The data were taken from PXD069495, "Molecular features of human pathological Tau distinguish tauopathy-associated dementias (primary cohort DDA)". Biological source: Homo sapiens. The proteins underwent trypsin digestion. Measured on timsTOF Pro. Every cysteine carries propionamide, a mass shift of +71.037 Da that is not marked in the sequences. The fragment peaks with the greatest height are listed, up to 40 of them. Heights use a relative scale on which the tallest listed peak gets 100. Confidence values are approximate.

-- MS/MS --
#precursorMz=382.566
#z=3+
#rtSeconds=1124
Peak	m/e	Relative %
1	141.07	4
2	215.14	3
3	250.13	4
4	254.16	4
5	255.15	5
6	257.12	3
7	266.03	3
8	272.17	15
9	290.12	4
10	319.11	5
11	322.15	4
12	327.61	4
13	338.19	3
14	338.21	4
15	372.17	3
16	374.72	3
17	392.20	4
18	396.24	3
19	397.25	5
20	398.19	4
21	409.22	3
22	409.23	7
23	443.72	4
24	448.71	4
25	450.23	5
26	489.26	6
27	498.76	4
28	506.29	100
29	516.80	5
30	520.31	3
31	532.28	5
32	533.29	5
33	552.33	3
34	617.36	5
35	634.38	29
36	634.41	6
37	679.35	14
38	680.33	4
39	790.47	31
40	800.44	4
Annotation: 215.14 a2, 254.16 y2-H2O, 272.17 y2, 338.21 b3-H2O, 392.20 y3-NH3, 409.23 y3, 489.26 y4-NH3, 506.29 y4, 516.80 y9 2+, 617.36 y5-NH3, 634.38 y5, 790.47 y7
First choice: LELGVKPHPR, 0.99
Modifications: none; Elemental formula: C52H88N16O13; Matched intensity: 64%; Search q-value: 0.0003; From protein: Protein FAM171A2 (FAM171A2, A8MVW0); Position in protein: 643-652; Organism: Homo sapiens; Residues the ladder does not order: E2-L3, G4-V5, P9-R10